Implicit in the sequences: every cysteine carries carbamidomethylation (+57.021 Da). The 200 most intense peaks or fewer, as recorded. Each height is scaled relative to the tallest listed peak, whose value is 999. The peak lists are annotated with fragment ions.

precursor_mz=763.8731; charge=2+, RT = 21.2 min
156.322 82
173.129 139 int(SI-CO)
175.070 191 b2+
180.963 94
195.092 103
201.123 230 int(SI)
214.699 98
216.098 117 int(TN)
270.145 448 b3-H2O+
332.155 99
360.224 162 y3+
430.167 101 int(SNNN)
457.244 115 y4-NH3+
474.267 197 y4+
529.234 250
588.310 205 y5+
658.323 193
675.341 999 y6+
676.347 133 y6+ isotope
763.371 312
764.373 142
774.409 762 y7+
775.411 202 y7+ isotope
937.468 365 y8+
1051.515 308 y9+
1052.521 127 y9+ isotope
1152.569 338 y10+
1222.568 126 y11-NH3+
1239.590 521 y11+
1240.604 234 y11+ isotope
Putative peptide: SSISTNYVSNNNVK
Certainty: 0.99
Modifications: none
Error: -3.7 ppm
Measured neutral mass: 1525.732 Da
Residues whose order the peaks leave open: N12-K14

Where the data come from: Digestion protease: trypsin. Dissociation method: HCD.